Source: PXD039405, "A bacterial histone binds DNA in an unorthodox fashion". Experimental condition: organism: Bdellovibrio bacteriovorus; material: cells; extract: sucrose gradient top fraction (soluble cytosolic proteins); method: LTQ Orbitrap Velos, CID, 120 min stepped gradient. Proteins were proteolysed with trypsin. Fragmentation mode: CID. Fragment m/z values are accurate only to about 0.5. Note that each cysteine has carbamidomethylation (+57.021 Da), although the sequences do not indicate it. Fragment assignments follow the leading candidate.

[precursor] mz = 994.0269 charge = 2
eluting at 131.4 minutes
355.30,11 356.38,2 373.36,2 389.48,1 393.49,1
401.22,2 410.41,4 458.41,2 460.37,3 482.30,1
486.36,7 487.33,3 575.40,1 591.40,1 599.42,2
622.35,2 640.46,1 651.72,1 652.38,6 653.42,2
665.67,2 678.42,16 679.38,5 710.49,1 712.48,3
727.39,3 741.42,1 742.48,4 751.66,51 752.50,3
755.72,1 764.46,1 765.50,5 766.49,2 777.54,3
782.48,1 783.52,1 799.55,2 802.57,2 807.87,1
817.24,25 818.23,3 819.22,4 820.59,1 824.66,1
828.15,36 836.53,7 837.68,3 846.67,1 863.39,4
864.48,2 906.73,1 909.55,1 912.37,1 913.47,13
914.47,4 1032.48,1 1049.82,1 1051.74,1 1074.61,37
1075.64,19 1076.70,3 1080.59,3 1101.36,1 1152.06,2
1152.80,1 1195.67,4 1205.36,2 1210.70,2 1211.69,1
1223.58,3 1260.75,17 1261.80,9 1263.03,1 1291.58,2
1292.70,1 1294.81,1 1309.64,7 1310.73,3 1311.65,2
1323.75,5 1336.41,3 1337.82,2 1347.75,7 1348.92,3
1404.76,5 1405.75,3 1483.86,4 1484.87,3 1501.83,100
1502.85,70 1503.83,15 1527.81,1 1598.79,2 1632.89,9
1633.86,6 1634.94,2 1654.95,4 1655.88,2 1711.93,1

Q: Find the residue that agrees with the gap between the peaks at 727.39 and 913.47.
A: The observed gap, 186.08, agrees with the residue mass of tryptophan (W), 186.08.

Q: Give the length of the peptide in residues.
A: Residue count: 18.

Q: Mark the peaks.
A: b3 = 355.30, b3 isotope = 356.38, y4 = 460.37, b4 = 486.36, b4 isotope = 487.33, y5 = 591.40, b6-H2O = 622.35, y6 = 678.42, y6 isotope = 679.38, b7 = 727.39, y14-H2O^2+ = 742.48, y14^2+ = 751.66, y7 = 777.54, y15^2+ = 817.24, b8 = 913.47, b8 isotope = 914.47, y10 = 1074.61, y10 isotope = 1075.64, b10-NH3 = 1080.59, b11 = 1210.70, b11 isotope = 1211.69, y11 = 1260.75, y11 isotope = 1261.80, b12 = 1309.64, b12 isotope = 1310.73, y12 = 1347.75, y12 isotope = 1348.92, y13 = 1404.76, y13 isotope = 1405.75, y14-H2O = 1483.86, y14 = 1501.83, y14 isotope = 1502.85, y15 = 1632.89, y15 isotope = 1633.86

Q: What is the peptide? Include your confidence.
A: LLQMPGSWSPLVSMAIEK
Assignment confidence: high

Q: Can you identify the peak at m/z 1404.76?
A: m/z 1404.76 is labelled y13, which refers to the last 13 residues (GSWSPLVSMAIEK), charge 1+.